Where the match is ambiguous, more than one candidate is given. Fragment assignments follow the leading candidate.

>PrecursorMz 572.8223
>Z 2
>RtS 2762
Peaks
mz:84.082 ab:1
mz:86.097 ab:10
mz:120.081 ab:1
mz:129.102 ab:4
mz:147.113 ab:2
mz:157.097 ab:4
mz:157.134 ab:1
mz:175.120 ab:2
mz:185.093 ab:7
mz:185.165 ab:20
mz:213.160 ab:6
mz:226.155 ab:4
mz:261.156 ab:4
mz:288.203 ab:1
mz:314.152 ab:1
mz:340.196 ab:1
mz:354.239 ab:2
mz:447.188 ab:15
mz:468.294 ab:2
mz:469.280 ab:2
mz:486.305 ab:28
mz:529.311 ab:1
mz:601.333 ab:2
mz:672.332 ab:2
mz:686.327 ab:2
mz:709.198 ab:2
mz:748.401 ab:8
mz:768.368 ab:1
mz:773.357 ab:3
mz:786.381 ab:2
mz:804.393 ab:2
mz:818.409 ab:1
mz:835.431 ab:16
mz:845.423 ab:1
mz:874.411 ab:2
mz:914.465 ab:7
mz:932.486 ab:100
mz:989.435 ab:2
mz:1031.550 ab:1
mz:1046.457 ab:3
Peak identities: 147.113 y1 +K, 261.156 y2 +N, 486.305 y4 +PK, 601.333 y5 +D, 748.401 y6 +F, 835.431 y7 +S, 932.486 y8 +P, 1031.550 y9 +V, 213.160 b2 +LV, 129.102 y1-H2O, 468.294 y4-H2O, 469.280 y4-NH3, 818.409 y7-NH3, 914.465 y8-H2O, 185.165 a2, 157.097 int. PS-CO, 185.093 int. PS, 226.155 int. PK, 340.196 int. PKN, 447.188 int. PSFD, 672.332 int. PSFDPK, 84.082 K-NH3 immonium, 86.097 L/I immonium, 120.081 F immonium
Top hit: LVPSFDPKNK
P(correct): 99%
Alternative assignments: n/a
Monoisotopic mass: 1143.6288 Da
Mass error: +1.1 ppm
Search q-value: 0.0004
Measured neutral mass: 1143.630 Da

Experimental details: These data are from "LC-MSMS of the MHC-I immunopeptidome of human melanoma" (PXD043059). Organism(s): Homo sapiens. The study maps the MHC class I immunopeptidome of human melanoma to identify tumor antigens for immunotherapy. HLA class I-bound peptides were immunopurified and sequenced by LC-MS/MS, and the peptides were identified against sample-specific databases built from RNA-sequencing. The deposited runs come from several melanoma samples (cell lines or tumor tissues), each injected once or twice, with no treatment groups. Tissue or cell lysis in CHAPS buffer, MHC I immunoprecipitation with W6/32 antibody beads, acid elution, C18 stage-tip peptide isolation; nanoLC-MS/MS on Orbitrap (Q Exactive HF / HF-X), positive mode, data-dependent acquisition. Experimental condition: extract: MHC class I immunoprecipitated peptides. The samples were not digested with a protease.